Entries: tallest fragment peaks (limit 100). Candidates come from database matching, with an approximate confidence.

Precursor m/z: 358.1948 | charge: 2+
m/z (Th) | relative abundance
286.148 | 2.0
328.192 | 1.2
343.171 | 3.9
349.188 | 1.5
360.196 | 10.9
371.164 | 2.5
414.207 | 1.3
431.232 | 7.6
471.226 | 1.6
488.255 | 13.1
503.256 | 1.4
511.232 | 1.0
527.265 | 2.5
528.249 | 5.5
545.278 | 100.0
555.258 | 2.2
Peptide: GLGGAGGAR
Confidence: 99%
Modifications: none | Chemical formula: C28H50N12O10 | Monoisotopic mass: 714.3773 Da | Precursor error: -3.1 ppm | Intensity explained: 93% | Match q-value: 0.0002 | Species: Mycobacterium phage
Assignments: 360.196 y4+, 431.232 y5+, 488.255 y6+, 545.278 y7+, 286.148 y3-NH3+, 343.171 y4-NH3+, 414.207 y5-NH3+, 471.226 y6-NH3+, 528.249 y7-NH3+, 349.188 precursor-H2O++

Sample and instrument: Organism of origin: Mycobacterium phage Bxb1. Highly purified mycobacteriophage Bxb1 particles were digested to identify the proteins associated with the phage particle. A single run of purified phage particles was analysed. Recorded for this sample: material: purified phage particles; extract: SDS lysate, S-trap tryptic digest. Enzymatic digestion was performed using trypsin. The spectra were recorded on timsTOF Pro 2.